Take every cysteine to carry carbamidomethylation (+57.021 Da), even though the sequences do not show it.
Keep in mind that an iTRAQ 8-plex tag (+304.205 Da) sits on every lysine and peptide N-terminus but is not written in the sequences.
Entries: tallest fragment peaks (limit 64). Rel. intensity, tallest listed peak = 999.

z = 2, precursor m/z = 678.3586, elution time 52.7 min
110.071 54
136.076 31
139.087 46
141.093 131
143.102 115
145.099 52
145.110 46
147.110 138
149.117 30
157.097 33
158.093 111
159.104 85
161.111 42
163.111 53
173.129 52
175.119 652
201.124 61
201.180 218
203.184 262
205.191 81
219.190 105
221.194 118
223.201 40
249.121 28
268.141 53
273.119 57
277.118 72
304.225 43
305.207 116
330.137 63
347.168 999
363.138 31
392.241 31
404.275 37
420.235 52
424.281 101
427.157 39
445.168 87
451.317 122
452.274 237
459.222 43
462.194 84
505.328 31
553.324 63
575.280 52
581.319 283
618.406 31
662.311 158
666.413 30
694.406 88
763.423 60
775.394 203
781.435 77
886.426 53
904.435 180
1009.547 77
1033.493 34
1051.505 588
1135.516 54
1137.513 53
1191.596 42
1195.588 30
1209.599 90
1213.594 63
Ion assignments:
  175.119 y1 +R
  347.168 y3 +GD
  462.194 y4 +D
  575.280 y5 +I
  662.311 y6 +S
  775.394 y7 +I
  904.435 y8 +E
  452.274 b1 +F
  581.319 b2 +E
  694.406 b3 +I
  781.435 b4 +S
  1009.547 b6 +ID
  158.093 y1-NH3
  273.119 y2-NH3
  330.137 y3-NH3
  445.168 y4-NH3
  886.426 y8-H2O
  763.423 b4-H2O
  424.281 a1
  553.324 a2
  666.413 a3
  173.129 IS-CO internal
  201.124 IS internal
Possible sequences:
1) FEISIDGDR, probability 99%
Modifications: only the fixed ones
Elemental formula: C52[13C]7H94N15[15N]O20
Error: -0.7 ppm
Cleavages seen: 7 of 8
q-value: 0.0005
Taxon: Sus scrofa
Neutral mass: 1354.703 Da

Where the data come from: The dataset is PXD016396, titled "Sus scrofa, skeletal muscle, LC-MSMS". Sample: Sus scrofa domesticus. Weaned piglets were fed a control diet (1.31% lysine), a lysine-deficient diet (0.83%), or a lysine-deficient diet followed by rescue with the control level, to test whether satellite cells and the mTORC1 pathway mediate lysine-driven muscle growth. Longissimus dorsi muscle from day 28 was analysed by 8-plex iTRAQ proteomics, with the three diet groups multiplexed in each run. Sample details: run type: fraction series; strain: Duroc x Landrace x Large White crossbred; material: longissimus dorsi skeletal muscle; multiplexed diets: control (1.31% lysine), lysine deficiency (0.83% lysine), lysine rescue, pooled reference; fraction: 10. Proteins were digested with trypsin. The measurements used Orbitrap Fusion as the mass spectrometer and HCD for fragmentation.